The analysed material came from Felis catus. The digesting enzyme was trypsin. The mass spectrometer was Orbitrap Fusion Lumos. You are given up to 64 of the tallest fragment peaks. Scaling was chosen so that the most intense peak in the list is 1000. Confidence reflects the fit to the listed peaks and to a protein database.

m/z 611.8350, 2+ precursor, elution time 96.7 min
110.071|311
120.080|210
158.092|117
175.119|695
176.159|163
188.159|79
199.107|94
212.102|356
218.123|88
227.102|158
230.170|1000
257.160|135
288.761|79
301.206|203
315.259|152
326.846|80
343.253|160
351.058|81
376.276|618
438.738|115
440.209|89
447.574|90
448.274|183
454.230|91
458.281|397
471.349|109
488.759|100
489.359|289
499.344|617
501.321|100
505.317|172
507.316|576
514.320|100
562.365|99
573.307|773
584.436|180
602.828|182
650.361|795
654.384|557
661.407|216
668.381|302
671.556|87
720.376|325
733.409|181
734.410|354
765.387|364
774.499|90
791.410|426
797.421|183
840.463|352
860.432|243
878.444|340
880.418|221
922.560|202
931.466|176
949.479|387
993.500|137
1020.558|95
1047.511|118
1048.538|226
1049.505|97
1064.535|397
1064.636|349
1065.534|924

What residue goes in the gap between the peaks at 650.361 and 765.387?
The residue matching the gap of 115.026 is aspartate (D), residue mass 115.027.

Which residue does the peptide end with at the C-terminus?
Arginine, R.

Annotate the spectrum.
175.12 y1+, 650.36 y6+, 765.39 y7+, 880.42 y8+, 343.25 b1+, 458.28 b2+, 573.31 b3+, 720.38 b4+, 791.41 b5+, 878.44 b6+, 949.48 b7+, 158.09 y1-NH3+, 257.16 y2-NH3+, 860.43 b6-H2O+, 931.47 b7-H2O+, 315.26 a1+, 602.83 precursor-H2O++, 120.08 imm F, 230.17 intact tag

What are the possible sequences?
(+229.16)-LN(+0.98)DFASAVR (confidence 99%)